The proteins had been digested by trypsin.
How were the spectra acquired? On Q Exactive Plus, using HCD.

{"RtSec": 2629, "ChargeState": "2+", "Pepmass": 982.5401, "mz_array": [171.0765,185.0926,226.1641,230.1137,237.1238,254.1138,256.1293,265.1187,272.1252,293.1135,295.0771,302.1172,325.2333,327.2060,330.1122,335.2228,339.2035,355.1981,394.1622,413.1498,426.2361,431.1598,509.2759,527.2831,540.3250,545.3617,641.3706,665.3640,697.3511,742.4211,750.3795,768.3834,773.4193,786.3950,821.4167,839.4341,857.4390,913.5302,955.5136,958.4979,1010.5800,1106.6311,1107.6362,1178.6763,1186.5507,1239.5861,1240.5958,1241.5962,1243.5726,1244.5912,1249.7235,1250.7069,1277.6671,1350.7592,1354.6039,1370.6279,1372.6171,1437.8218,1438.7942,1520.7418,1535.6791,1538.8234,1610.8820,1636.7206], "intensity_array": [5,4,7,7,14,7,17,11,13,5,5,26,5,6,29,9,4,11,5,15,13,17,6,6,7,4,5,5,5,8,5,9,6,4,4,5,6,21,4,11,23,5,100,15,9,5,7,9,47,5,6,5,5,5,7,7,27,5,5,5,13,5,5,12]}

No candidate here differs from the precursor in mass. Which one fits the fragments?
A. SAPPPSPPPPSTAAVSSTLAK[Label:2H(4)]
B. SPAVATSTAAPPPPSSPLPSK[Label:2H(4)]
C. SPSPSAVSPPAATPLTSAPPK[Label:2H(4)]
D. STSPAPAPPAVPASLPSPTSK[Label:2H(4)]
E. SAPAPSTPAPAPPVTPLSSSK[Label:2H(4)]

It is B, SPAVATSTAAPPPPSSPLPSK[Label:2H(4)].

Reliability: 99%
Assigned peaks:
- 185.0926: b2
- 254.1138: PSS-H2O internal
- 256.1293: b3
- 272.1252: PSS internal
- 327.2060: a4
- 335.2228: y3
- 339.2035: PAVA internal
- 355.1981: b4
- 426.2361: b5
- 509.2759: b6-H2O
- 527.2831: b6
- 545.3617: y5
- 697.3511: b8-H2O
- 768.3834: b9-H2O
- 786.3950: b9
- 839.4341: b10-H2O
- 857.4390: b10
- 913.5302: y9
- 1010.5800: y10
- 1107.6362: y11
- 1178.6763: y12
- 1350.7592: y14